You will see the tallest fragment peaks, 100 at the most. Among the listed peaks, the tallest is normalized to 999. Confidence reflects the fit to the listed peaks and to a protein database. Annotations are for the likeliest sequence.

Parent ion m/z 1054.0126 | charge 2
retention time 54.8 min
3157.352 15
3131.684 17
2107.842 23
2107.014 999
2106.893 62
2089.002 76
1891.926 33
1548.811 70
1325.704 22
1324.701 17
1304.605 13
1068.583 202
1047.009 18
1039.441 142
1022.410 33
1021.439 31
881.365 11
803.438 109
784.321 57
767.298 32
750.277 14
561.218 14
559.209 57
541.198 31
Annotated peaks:
- b6-H2O, 541.198
- b6, 559.209
- b8-NH3, 767.298
- b8, 784.321
- y7, 803.438
- b9, 881.365
- b11-H2O, 1021.439
- b11-NH3, 1022.410
- b11, 1039.441
- y10, 1068.583
- y15, 1548.811
- y19, 1891.926
- prec, 2107.014
Putative IDs:
1) TNGGNDPQPGTPPAPSSPFLR, probability 90%
Monoisotopic mass: 2106.0130 Da
Precursor error: -1.1 ppm
Explained intensity: 86%
Bond coverage: 6 of 20
Residues whose order the peaks leave open: T1-N2, G3-D6, P7-Q8, G10-T11, P12-A14, P15-R21

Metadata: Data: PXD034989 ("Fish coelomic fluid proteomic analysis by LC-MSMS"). Enzyme used for proteolysis: trypsin. Source instrument: timsTOF Pro.